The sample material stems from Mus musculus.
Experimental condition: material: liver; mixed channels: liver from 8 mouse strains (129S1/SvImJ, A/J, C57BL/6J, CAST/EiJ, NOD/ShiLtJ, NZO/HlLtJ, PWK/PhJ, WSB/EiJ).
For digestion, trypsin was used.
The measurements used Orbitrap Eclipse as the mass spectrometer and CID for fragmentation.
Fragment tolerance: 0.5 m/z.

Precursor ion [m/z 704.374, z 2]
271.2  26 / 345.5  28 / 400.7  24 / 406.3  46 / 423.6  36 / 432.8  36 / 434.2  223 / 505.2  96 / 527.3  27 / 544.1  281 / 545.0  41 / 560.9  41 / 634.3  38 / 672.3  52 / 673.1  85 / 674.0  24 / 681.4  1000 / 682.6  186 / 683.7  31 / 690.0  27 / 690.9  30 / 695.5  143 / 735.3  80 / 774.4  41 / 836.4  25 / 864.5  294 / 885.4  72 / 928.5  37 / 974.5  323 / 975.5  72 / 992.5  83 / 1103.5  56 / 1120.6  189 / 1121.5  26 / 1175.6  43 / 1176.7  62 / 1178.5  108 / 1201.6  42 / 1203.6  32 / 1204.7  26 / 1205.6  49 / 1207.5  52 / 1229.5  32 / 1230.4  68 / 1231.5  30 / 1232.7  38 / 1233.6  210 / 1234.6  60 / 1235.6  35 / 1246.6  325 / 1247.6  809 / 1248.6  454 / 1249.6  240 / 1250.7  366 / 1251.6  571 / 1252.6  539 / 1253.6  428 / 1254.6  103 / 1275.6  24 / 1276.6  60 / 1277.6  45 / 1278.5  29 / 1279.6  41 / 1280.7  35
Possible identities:
1) [TMTpro]-EAT[Formyl]TEQQLR, probability 90%
Molecular formula: C52[13C]7H99N15[15N]2O22
Matched intensity: 29%
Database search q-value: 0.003
Source protein: Betaine--homocysteine S-methyltransferase 1 (Bhmt, O35490)
Location: 387-395
Precursor neutral mass: 1406.733 Da
Peaks accounted for: 271.2 -> y2-NH3 | 406.3 -> a1 | 434.2 -> b1 | 505.2 -> b2 | 527.3 -> y4-NH3 | 544.1 -> y4 | 545.0 -> y4 13C | 634.3 -> b3 | 673.1 -> y5 | 674.0 -> y5 13C | 695.5 -> parent-H2O++ | 735.3 -> b4 | 774.4 -> y6 | 836.4 -> a5 | 864.5 -> b5 | 885.4 -> y7-H2O | 974.5 -> y8 | 992.5 -> b6 | 1103.5 -> b7-NH3 | 1120.6 -> b7 | 1121.5 -> b7 13C | 1205.6 -> a8 | 1233.6 -> b8 | 1234.6 -> b8 13C